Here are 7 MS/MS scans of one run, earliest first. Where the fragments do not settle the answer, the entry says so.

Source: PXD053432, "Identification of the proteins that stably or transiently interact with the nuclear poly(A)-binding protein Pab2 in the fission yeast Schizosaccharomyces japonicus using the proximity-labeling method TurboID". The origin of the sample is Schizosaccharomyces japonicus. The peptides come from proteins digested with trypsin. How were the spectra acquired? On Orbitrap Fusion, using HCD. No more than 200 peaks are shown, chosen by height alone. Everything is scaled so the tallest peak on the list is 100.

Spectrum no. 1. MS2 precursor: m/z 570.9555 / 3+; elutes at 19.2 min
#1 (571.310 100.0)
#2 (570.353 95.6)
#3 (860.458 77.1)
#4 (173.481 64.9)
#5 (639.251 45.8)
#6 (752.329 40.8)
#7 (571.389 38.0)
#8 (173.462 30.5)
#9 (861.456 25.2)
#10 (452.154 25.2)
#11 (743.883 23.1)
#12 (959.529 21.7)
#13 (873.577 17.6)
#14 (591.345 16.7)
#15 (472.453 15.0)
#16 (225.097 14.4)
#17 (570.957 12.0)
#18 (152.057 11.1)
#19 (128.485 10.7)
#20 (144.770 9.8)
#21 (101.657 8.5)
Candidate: SHGEGGNLVGADVTNKR 90%
Bond coverage: 4 of 16
Fragment annotation: 860.458: y_8 | 959.529: y_9 | 743.883: y_15²⁺ | 225.097: b_2 | 639.251: b_7 | 752.329: b_8 | 570.957: precursor³⁺ | 861.456: y_8 iso1

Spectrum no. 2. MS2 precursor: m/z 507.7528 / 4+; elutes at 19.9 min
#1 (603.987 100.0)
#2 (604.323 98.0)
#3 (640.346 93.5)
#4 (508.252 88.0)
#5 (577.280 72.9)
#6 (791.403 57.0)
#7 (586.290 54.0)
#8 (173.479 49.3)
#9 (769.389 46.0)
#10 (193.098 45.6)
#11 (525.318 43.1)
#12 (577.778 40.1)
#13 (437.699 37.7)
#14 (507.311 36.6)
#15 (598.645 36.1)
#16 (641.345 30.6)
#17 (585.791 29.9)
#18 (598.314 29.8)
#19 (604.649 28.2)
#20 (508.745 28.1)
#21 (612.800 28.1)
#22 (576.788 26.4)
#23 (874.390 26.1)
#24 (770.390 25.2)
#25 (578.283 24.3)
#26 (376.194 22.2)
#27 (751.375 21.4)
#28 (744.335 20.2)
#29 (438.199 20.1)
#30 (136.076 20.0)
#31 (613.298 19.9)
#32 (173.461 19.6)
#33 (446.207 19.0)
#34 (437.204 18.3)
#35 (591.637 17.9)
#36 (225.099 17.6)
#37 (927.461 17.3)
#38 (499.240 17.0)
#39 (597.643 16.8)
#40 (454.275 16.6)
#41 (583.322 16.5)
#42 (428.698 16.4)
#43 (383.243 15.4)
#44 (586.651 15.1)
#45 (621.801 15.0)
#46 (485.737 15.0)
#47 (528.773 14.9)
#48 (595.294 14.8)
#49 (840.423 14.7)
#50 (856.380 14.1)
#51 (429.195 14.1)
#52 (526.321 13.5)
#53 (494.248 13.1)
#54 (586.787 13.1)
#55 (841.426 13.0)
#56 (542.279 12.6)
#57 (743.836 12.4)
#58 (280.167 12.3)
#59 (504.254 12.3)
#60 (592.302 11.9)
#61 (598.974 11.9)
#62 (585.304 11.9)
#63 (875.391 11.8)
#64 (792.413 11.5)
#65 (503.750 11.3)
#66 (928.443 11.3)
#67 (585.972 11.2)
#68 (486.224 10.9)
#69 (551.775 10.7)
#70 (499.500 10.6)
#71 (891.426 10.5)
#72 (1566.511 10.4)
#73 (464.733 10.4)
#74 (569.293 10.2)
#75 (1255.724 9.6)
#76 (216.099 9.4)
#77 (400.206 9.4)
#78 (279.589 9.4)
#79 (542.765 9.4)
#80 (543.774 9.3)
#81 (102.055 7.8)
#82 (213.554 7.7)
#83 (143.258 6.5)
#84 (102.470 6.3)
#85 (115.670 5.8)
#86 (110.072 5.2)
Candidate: QGTHSVHGSPLSAEDAAHVK 90%
Bond coverage: 8 of 19
Fragment annotation: 383.243: y_3 | 454.275: y_4 | 525.318: y_5 | 640.346: y_6 | 769.389: y_7 | 840.423: y_8 | 927.461: y_9 | 569.293: y_11²⁺ | 891.426: b_9 | 446.207: b_9²⁺ | 751.375: y_7-H2O | 376.194: y_7-H2O²⁺ | 874.390: b_9-NH3 | 437.204: b_9-H2O²⁺ | 437.699: b_9-NH3²⁺ | 485.737: b_10-H2O²⁺ | 486.224: b_10-NH3²⁺ | 542.279: b_11-H2O²⁺ | 542.765: b_11-NH3²⁺ | 585.791: b_12-H2O²⁺ | 586.290: b_12-NH3²⁺ | 621.801: b_13-NH3²⁺ | 743.836: b_15-NH3²⁺ | 102.055: imm(E) | 110.072: imm(H) | 438.199: b_9-NH3²⁺ iso1 | 526.321: y_5 iso1 | 586.787: b_12-NH3²⁺ iso1 | 641.345: y_6 iso1 | 744.335: b_15-NH3²⁺ iso1 | 770.390: y_7 iso1 | 841.426: y_8 iso1 | 875.391: b_9-NH3 iso1

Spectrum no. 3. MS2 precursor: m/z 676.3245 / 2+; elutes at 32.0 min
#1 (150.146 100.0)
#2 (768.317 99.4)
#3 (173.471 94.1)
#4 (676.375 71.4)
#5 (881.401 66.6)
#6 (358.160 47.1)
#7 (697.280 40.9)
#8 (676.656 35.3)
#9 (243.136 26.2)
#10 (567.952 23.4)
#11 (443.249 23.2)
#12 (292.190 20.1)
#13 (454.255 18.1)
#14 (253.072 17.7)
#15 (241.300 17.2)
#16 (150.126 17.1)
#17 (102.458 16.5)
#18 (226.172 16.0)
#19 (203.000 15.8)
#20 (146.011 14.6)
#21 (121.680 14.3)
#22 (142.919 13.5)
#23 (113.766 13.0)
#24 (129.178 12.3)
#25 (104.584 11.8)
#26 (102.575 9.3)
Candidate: LEDLIASC(+57.02)STDK 90%
Bond coverage: 5 of 11
Fragment annotation: 697.280: y_6 | 768.317: y_7 | 881.401: y_8 | 243.136: b_2 | 358.160: b_3

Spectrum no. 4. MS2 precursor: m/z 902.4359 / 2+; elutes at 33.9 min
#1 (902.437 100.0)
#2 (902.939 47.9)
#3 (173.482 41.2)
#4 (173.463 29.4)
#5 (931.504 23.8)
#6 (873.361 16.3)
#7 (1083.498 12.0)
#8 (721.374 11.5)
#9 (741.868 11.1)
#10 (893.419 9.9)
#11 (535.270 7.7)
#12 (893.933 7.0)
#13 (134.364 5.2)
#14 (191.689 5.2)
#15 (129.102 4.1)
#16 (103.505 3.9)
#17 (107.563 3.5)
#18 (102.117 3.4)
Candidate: YSAHNYHPLPVC(+57.02)FAK 60%
Fragment annotation: 721.374: y_6 | 931.504: y_8 | 741.868: y_12²⁺ | 873.361: b_7 | 1083.498: b_9 | 129.102: y_1-H2O | 893.419: precursor-H2O²⁺ | 902.437: precursor²⁺ | 902.939: precursor²⁺ iso1

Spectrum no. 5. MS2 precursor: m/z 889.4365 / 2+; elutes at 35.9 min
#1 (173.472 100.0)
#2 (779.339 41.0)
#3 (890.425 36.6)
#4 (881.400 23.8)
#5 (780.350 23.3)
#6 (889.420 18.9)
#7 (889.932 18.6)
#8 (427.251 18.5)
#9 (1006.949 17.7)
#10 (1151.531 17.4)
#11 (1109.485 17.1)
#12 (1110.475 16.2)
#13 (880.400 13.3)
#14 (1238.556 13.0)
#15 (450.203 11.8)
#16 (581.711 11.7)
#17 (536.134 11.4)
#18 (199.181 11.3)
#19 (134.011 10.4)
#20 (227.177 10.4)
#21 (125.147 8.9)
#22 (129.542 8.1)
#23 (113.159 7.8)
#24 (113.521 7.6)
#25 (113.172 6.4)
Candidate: IIAELETQTPVC(+57.02)M(+15.99)EK 90%
Bond coverage: 6 of 14
Fragment annotation: 779.339: y_6 | 880.400: y_7 | 1109.485: y_9 | 1238.556: y_10 | 227.177: b_2 | 427.251: b_4 | 199.181: a_2

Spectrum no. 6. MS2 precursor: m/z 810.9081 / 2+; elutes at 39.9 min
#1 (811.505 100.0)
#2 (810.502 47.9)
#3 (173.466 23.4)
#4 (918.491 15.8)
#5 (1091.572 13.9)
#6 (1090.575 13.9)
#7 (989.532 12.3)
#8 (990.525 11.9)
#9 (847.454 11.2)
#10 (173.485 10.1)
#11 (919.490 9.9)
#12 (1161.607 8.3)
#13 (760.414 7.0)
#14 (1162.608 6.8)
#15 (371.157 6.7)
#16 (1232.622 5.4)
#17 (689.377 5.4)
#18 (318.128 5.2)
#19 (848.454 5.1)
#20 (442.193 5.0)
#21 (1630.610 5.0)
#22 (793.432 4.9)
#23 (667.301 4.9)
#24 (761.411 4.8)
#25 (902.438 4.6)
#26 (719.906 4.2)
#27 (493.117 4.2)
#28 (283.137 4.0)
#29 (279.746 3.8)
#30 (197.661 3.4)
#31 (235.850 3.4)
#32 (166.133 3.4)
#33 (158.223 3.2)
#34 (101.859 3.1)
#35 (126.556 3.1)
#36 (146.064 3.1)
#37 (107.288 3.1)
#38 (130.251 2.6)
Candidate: SETAAATAASAAEAAVTK 90%
Bond coverage: 9 of 17
Fragment annotation: 689.377: y_7 | 760.414: y_8 | 847.454: y_9 | 918.491: y_10 | 989.532: y_11 | 1090.575: y_12 | 1161.607: y_13 | 1232.622: y_14 | 318.128: b_3 | 371.157: b_4-H2O | 442.193: b_5-H2O | 761.411: y_8 iso1 | 848.454: y_9 iso1 | 919.490: y_10 iso1 | 1091.572: y_12 iso1 | 1162.608: y_13 iso1

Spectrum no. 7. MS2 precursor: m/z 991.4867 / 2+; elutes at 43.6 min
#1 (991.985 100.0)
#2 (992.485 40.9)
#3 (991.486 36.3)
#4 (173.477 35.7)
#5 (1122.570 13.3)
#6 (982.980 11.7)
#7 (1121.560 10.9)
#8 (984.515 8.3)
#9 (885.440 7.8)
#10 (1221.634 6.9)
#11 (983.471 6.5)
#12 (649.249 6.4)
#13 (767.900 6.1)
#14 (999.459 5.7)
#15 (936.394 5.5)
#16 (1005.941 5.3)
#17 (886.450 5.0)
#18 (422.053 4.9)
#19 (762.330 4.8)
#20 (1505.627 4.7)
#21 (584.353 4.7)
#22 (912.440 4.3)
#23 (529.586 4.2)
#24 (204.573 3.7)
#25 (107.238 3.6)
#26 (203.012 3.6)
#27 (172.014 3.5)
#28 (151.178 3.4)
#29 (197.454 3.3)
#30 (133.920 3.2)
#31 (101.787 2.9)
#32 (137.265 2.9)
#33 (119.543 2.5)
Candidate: AFDDAEIVHVEGDVNPVR 90%
Bond coverage: 6 of 17
Fragment annotation: 584.353: y_5 | 885.440: y_8 | 984.515: y_9 | 1121.560: y_10 | 649.249: b_6 | 762.330: b_7 | 982.980: precursor-NH3²⁺ | 991.486: precursor²⁺ | 886.450: y_8 iso1 | 1122.570: y_10 iso1